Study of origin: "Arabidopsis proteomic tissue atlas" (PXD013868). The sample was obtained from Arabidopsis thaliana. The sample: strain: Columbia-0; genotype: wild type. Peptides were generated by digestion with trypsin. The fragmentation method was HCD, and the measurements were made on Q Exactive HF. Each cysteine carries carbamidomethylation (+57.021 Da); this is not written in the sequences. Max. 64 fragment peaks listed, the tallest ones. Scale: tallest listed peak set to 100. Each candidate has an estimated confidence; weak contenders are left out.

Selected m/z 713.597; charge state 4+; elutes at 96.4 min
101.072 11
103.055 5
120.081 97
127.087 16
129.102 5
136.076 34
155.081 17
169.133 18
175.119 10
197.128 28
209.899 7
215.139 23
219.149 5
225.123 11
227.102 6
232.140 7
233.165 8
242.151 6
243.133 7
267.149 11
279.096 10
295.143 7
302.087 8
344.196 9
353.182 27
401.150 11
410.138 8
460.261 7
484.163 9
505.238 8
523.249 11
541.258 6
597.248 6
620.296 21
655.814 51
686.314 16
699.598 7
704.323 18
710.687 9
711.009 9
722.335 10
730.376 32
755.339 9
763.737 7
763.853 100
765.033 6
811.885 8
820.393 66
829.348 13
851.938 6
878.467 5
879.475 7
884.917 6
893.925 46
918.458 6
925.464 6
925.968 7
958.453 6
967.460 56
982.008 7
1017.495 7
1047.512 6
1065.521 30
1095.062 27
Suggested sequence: ELQSTYPVFFLTDAGNEIHNDERR
ID confidence: 90%
Molecular formula: C125H187N35O42
Calculated mass: 2850.3573 Da
Matched intensity: 72%
Cleavages seen: 11 of 23
Precursor neutral mass: 2850.359 Da
Residues the ladder does not order: E1-L2, Q3-T5, P7-V8, T12-D13, G15-D21, E22-R23
Fragment annotation: [(175.119, "y1"), (460.261, "y3"), (620.296, "y10^2"), (655.814, "y11^2"), (763.853, "y13^2"), (820.393, "y14^2"), (893.925, "y15^2"), (967.460, "y16^2"), (710.687, "y18^3"), (765.033, "y19^3"), (243.133, "b2"), (722.335, "b6"), (918.458, "b8"), (1065.521, "b9"), (755.339, "y13-17^2"), (811.885, "y14-17^2"), (884.917, "y15-18^2"), (958.453, "y16-18^2"), (225.123, "b2-18"), (353.182, "b3-18"), (541.258, "b5-18"), (704.323, "b6-18"), (1047.512, "b9-18"), (215.139, "a2"), (169.133, "internal PV-28"), (197.128, "internal PV"), (242.151, "internal LQ"), (267.149, "internal FF-28"), (295.143, "internal FF"), (344.196, "internal PVF"), (101.072, "imm(Q)"), (120.081, "imm(F)"), (136.076, "imm(Y)")]